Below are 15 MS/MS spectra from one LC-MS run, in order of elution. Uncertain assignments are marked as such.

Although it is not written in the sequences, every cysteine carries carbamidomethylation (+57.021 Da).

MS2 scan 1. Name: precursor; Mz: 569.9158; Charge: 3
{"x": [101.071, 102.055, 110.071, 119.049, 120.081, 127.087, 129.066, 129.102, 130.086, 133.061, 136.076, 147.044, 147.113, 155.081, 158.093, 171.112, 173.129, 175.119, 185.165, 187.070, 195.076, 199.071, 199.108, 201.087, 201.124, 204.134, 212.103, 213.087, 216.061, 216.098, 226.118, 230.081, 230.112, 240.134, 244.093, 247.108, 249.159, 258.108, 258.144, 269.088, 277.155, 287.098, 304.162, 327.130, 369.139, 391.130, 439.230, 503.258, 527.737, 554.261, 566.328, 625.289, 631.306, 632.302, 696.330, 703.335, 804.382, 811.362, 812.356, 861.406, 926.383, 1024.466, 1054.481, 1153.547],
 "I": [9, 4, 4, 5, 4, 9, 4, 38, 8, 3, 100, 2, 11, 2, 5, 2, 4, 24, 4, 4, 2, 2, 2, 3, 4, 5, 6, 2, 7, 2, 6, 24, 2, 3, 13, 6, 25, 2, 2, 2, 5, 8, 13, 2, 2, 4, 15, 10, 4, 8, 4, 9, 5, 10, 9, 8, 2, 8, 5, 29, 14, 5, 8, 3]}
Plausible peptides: {"YM[Oxidation]DQVKDDAADTYR isolated at M+1": 0.99}
Protein's organism: Phaeodactylum tricornutum
Fragment matches: 101.071 [immonium Q], 136.076 [immonium Y], 158.093 [y1-NH3], 175.119 [y1], 247.108 [b2-CH4SO], 258.108 [internal DAA], 391.130 [internal M[Oxidation]DQ], 439.230 [y3], 527.737 [y9++], 554.261 [y4], 625.289 [y5], 632.302 [y11-H2O++], 696.330 [y6], 811.362 [y7], 926.383 [y8], 1054.481 [y9], 1153.547 [y10]

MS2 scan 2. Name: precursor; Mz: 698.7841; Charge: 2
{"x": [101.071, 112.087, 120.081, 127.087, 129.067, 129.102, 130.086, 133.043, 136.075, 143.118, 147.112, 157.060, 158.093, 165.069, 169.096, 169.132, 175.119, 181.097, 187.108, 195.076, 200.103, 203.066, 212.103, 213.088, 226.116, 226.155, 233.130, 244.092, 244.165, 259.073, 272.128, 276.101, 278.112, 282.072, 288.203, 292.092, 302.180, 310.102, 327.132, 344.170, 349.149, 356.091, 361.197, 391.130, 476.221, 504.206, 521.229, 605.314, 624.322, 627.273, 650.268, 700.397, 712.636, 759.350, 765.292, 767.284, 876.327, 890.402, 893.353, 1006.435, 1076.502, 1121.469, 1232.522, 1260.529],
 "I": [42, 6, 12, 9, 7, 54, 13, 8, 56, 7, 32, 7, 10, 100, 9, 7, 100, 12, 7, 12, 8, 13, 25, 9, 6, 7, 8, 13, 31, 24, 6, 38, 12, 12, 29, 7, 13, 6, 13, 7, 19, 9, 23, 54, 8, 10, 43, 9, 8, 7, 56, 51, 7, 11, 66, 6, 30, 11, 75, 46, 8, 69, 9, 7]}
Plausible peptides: {"M[Oxidation]QDIQDECWR": 0.99}
Mass error: -0.8 ppm; Protein's organism: Phaeodactylum tricornutum
Fragment matches: 101.071 [immonium Q], 112.087 [immonium R-NH3], 133.043 [immonium C(cam)], 158.093 [y1-NH3], 175.119 [y1], 212.103 [b2-CH4SO], 244.092 [internal QD], 259.073 [b2-NH3], 276.101 [b2], 344.170 [y2-NH3], 361.197 [y2], 391.130 [b3], 504.206 [b4], 521.229 [y3], 650.268 [y4], 765.292 [y5], 876.327 [b7], 893.353 [y6], 1006.435 [y7], 1121.469 [y8], 1232.522 [y9-NH3]

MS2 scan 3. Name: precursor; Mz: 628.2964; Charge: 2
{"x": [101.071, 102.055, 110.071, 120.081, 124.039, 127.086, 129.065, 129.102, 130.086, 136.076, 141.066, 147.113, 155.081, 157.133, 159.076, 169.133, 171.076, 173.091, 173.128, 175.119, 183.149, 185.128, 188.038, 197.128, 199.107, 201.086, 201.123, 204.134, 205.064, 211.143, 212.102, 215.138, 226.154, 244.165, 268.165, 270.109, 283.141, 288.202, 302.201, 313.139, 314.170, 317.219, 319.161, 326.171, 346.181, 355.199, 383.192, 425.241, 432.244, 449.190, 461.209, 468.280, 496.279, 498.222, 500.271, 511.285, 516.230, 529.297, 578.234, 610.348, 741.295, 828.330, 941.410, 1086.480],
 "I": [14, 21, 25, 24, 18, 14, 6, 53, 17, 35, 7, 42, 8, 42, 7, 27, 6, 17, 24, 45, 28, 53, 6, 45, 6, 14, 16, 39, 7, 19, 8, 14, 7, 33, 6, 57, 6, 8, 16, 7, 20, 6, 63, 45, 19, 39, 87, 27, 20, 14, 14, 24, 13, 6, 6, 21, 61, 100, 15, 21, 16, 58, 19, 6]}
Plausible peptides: {"LAELSYECNR isolated at M+1": 0.99}
Protein's organism: Phaeodactylum tricornutum
Fragment matches: 102.055 [immonium E], 136.076 [immonium Y], 157.133 [a2], 175.119 [y1], 185.128 [b2], 314.170 [b3], 449.190 [y3], 496.279 [b5-H2O], 578.234 [y4], 741.295 [y5], 828.330 [y6], 941.410 [y7]

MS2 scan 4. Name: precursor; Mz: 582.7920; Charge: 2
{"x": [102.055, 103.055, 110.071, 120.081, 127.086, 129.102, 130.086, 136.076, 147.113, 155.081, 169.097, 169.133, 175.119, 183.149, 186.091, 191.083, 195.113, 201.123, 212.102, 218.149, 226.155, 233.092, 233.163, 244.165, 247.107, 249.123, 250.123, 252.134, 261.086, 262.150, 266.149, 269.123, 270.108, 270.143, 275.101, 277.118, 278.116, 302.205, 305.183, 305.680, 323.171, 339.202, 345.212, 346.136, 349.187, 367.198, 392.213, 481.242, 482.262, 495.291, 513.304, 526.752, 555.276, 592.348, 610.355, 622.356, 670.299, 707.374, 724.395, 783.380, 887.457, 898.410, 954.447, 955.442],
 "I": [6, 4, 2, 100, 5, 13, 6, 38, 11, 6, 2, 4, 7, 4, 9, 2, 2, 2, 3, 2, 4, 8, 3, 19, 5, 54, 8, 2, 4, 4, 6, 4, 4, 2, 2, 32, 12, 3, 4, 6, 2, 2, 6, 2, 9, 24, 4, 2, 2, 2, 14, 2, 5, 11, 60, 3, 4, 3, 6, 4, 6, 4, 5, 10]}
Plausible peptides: {"FEYNPPATPK isolated at M+1": 0.99}
Protein's organism: Phaeodactylum tricornutum
Fragment matches: 102.055 [immonium E], 120.081 [immonium F], 129.102 [y1-H2O], 130.086 [y1-NH3], 136.076 [immonium Y], 147.113 [y1], 169.097 [internal PA], 195.113 [internal PP], 212.102 [internal NP], 226.155 [y2-H2O], 244.165 [y2], 249.123 [a2], 252.134 [internal PAT-H2O], 266.149 [internal PPA], 270.143 [internal PAT], 277.118 [b2], 305.680 [y6++], 345.212 [y3], 367.198 [internal PPAT], 495.291 [y5-H2O], 513.304 [y5], 592.348 [y6-H2O], 610.355 [y6], 707.374 [y7-NH3], 724.395 [y7], 887.457 [y8]

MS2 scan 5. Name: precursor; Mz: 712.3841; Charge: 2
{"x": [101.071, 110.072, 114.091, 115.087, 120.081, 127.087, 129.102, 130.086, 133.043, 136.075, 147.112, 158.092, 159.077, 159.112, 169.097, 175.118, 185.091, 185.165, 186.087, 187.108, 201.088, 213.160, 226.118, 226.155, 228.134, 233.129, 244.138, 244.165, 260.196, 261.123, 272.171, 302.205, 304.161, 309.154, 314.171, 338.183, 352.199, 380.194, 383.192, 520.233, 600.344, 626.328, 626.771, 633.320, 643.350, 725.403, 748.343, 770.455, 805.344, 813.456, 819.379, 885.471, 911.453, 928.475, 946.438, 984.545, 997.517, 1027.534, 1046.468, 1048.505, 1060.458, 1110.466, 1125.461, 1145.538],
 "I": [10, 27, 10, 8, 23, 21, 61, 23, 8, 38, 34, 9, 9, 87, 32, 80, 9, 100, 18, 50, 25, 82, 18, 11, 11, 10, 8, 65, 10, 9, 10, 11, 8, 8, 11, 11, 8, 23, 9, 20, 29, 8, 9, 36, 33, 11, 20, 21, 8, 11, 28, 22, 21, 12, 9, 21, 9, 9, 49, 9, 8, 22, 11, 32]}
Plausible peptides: {"AELLNASPK[Carbamyl]NAPR": 0.40}
Fragment matches: 158.092 [y1-NH3], 175.118 [y1], 201.088 [b2], 272.171 [y2], 314.171 [b3], 725.403 [y6], 997.517 [y9]

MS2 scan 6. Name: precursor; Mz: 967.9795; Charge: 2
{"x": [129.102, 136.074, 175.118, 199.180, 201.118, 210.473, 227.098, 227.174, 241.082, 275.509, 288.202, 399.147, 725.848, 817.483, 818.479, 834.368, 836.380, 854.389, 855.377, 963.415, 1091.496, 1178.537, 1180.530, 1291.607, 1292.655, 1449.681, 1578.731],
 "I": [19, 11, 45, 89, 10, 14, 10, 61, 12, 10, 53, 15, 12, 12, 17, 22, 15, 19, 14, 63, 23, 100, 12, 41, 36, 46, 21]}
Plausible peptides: {"LIEEGTLSKEECQEIR isolated at M+1": 0.99}
Protein's organism: Phaeodactylum tricornutum
Fragment matches: 175.118 [y1], 199.180 [a2], 227.174 [b2], 288.202 [y2], 834.368 [y6], 854.389 [y14++], 963.415 [y7], 1091.496 [y8], 1178.537 [y9], 1291.607 [y10], 1449.681 [y12], 1578.731 [y13]

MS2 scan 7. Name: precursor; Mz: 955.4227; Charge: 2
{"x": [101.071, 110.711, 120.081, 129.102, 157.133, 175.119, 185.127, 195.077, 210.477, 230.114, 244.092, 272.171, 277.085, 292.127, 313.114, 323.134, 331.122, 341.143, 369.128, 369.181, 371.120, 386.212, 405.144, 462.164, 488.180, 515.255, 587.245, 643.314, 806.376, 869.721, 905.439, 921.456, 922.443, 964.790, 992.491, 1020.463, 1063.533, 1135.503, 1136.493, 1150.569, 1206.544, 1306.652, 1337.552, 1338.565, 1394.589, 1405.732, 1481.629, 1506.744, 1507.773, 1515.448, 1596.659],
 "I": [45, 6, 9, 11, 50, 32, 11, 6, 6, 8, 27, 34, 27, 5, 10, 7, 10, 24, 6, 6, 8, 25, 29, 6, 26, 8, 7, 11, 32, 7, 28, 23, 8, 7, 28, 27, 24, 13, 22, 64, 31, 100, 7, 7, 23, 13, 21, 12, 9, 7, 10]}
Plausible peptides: {"AIQDSGMADDVYQENPR isolated at M+1": 0.99}
Protein's organism: Phaeodactylum tricornutum
Fragment matches: 101.071 [immonium Q], 157.133 [a2], 175.119 [y1], 185.127 [b2], 272.171 [y2], 313.114 [internal QDS-H2O], 323.134 [internal ENP-H2O], 331.122 [internal QDS], 341.143 [internal ENP], 369.181 [y3-NH3], 386.212 [y3], 643.314 [y5], 806.376 [y6], 905.439 [y7], 1020.463 [y8], 1135.503 [y9], 1206.544 [y10], 1394.589 [b13], 1481.629 [y13], 1596.659 [y14]

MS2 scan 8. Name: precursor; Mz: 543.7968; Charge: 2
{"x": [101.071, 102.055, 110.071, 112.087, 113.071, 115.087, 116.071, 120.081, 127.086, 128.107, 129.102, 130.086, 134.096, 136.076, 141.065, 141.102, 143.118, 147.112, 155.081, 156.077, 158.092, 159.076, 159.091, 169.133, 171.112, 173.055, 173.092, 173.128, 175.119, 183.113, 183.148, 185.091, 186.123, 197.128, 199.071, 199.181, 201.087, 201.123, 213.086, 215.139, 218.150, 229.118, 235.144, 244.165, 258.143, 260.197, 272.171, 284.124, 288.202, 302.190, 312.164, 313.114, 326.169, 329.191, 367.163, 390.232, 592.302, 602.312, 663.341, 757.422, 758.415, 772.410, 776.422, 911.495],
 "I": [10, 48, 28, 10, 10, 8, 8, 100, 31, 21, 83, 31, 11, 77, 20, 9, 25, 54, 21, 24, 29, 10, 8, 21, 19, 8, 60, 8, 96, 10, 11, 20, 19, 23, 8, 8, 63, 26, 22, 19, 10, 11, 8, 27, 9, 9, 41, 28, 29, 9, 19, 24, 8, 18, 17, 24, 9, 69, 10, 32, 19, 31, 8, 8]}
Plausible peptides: {"AELGLPDATAK isolated at M+1": 0.99}
Protein's organism: Phaeodactylum tricornutum
Fragment matches: 102.055 [immonium E], 129.102 [y1-H2O], 130.086 [y1-NH3], 147.112 [y1], 173.092 [a2], 201.087 [b2], 201.123 [y2-NH3], 218.150 [y2], 284.124 [internal PDA], 326.169 [internal LPD], 390.232 [y4], 602.312 [y6], 772.410 [y8]

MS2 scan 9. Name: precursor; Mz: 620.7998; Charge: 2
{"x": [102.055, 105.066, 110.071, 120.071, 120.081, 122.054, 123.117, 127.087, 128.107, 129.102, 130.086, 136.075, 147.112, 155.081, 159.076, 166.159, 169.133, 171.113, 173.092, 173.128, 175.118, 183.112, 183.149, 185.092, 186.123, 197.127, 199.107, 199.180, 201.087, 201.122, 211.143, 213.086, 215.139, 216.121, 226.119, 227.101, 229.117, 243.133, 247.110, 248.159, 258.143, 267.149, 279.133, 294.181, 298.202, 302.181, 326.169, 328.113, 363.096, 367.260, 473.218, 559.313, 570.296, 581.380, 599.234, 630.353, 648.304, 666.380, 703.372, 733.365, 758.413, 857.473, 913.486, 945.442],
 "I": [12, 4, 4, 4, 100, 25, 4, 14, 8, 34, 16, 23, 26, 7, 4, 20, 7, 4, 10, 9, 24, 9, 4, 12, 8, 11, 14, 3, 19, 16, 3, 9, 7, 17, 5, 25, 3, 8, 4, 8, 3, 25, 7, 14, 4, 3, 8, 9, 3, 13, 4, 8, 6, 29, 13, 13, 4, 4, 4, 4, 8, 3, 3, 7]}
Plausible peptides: {"FFPDDAEAVTK isolated at M+1": 0.55}
Fragment matches: 102.055 [immonium E], 120.081 [immonium F], 129.102 [y1-H2O], 130.086 [y1-NH3], 147.112 [y1], 248.159 [y2], 267.149 [a2], 328.113 [internal PDD], 599.234 [internal PDDAEA], 733.365 [y7], 945.442 [y9]

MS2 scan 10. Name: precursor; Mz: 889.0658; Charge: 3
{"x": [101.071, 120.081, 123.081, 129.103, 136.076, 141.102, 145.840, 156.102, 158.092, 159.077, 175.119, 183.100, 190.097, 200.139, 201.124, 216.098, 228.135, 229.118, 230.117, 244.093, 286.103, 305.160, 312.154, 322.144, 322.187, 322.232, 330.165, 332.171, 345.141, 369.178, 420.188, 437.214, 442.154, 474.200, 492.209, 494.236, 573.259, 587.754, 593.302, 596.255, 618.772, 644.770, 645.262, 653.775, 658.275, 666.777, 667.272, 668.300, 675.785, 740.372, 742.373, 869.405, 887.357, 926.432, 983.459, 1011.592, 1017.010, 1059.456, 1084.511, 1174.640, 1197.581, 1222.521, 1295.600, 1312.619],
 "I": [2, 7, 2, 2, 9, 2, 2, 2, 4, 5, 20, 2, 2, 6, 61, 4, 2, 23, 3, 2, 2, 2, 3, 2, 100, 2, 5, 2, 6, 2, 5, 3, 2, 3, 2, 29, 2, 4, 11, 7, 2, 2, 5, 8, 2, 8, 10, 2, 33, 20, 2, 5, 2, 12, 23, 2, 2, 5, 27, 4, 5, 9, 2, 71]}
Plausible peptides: {"TAPCDDSGCEALPDRTQTPRDFR": 0.35}
Fragment matches: 101.071 [immonium Q], 120.081 [immonium F], 158.092 [y1-NH3], 175.119 [y1], 305.160 [y2-NH3], 322.187 [y2], 420.188 [y3-NH3], 437.214 [y3], 474.200 [internal CEAL]

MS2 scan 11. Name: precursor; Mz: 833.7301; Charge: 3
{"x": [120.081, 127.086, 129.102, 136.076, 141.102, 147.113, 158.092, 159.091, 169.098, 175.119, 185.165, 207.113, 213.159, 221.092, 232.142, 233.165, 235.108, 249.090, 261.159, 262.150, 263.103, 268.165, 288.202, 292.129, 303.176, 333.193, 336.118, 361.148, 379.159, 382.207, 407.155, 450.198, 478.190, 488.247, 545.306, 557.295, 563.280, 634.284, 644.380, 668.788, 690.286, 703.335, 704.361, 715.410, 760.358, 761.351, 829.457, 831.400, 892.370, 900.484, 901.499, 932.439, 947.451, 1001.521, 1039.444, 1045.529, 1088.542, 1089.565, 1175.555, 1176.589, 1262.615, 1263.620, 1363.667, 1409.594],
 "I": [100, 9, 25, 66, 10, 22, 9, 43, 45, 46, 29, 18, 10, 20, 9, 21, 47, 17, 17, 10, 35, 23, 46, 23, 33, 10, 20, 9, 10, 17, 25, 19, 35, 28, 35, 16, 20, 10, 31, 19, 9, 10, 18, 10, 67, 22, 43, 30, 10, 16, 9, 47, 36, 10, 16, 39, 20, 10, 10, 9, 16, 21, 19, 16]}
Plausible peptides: {"M[Oxidation]TEGEKEAFLDSVLTAGNTPESR isolated at M+1": 0.99}
Protein's organism: Phaeodactylum tricornutum
Fragment matches: 120.081 [immonium F], 158.092 [y1-NH3], 175.119 [y1], 221.092 [a2], 249.090 [b2], 262.150 [y2], 488.247 [y4], 634.284 [b11++], 668.788 [b12-H2O++], 703.335 [y6], 760.358 [y7], 831.400 [y8], 892.370 [b8], 932.439 [y9], 1039.444 [b9], 1045.529 [y10]

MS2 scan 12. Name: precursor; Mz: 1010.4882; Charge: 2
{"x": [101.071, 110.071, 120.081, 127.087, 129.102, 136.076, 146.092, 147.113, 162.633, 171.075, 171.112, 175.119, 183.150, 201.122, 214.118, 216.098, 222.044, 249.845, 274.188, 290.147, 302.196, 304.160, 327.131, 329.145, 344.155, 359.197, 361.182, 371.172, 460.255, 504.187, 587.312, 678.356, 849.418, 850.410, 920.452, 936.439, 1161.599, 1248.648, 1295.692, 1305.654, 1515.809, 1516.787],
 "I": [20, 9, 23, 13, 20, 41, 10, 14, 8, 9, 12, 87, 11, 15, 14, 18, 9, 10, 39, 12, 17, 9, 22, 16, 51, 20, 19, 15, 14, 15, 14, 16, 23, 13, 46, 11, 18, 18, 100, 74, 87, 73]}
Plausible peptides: {"TNQCPLGSGALAGNAFGIDR isolated at M+1": 0.99}
Protein's organism: Phaeodactylum tricornutum
Fragment matches: 101.071 [immonium Q], 120.081 [immonium F], 171.112 [internal LG], 175.119 [y1], 216.098 [b2], 290.147 [y2], 327.131 [b3-NH3], 344.155 [b3], 371.172 [internal CPL], 460.255 [y4], 504.187 [b4], 678.356 [y6], 849.418 [y8], 920.452 [y9], 1161.599 [y12], 1248.648 [y13], 1305.654 [y14], 1515.809 [y16]

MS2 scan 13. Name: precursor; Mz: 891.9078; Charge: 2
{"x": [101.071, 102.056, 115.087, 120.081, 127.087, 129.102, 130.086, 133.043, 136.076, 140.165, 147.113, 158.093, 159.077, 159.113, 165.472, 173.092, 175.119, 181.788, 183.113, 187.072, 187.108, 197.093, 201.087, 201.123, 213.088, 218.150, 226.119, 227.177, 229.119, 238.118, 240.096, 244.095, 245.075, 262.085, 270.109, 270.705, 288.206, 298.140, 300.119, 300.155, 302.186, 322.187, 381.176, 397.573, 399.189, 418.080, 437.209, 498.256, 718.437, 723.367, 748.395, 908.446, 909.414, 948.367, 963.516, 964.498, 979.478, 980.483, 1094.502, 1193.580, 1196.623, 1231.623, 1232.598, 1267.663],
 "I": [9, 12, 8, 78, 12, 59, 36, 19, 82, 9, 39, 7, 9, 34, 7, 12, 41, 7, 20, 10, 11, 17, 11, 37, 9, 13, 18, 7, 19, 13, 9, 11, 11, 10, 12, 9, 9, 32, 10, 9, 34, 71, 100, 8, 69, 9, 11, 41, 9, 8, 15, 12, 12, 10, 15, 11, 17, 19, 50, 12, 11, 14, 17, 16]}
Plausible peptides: {"LDACEVDASAALEDFR isolated at M+1": 0.99}
Protein's organism: Phaeodactylum tricornutum
Fragment matches: 102.056 [immonium E], 120.081 [immonium F], 133.043 [immonium C(cam)], 158.093 [y1-NH3], 175.119 [y1], 201.123 [a2], 229.119 [b2], 300.155 [b3], 322.187 [y2], 437.209 [y3], 908.446 [y8], 979.478 [y9], 980.483 [y9 M+1], 1094.502 [y10], 1193.580 [y11]

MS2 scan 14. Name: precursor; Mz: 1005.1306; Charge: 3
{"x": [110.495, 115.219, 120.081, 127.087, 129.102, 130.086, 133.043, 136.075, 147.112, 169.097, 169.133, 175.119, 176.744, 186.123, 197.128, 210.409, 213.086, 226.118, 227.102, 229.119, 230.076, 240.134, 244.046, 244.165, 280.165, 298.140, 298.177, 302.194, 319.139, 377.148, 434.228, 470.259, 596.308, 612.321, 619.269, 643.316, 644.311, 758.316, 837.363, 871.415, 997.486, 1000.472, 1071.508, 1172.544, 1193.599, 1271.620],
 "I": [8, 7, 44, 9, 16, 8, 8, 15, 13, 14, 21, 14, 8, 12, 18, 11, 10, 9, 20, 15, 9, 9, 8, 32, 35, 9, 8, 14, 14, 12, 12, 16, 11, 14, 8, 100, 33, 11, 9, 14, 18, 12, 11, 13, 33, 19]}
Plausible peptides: {"IAECADNSDPEEPVTIVTAEIDPEQNR isolated at M+1": 0.85}
Protein's organism: Phaeodactylum tricornutum
Fragment matches: 133.043 [immonium C(cam)], 175.119 [y1], 280.165 [internal PVT-H2O], 298.177 [internal PVT], 643.316 [y5], 871.415 [y7], 1000.472 [y8], 1071.508 [y9], 1172.544 [y10], 1271.620 [y11]

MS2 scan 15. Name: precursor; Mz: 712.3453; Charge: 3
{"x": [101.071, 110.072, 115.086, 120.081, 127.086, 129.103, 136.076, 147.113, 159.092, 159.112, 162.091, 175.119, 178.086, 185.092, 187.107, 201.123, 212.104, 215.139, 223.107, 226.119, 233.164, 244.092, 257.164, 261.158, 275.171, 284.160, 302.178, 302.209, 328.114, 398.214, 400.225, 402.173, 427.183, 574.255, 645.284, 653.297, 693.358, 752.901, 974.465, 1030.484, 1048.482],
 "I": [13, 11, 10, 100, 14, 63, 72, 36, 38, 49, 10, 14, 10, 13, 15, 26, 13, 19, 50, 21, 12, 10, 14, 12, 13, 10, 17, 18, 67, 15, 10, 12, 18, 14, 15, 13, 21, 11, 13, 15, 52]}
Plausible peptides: {"DPDVFATQVIPQYFDHNK isolated at M+1": 0.90}
Protein's organism: Phaeodactylum tricornutum
Fragment matches: 101.071 [immonium Q], 110.072 [immonium H], 120.081 [immonium F], 129.103 [y1-H2O], 136.076 [immonium Y], 147.113 [y1], 185.092 [a2], 226.119 [internal PQ], 261.158 [y2], 328.114 [b3], 398.214 [y3], 427.183 [b4], 574.255 [b5], 645.284 [b6], 1030.484 [y8-H2O], 1048.482 [y8]

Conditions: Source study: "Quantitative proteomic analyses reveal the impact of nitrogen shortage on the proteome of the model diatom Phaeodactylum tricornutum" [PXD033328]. The sample comes from Phaeodactylum tricornutum. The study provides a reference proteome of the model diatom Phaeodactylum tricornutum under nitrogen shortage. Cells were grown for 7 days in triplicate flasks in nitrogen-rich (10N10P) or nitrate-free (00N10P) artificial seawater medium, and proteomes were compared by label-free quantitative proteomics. Recorded for this sample: strain: Pt1 CCMP2561; material: cells; time: 7 days. The proteins had been digested by trypsin. Instrument and fragmentation method: Q Exactive HF, HCD.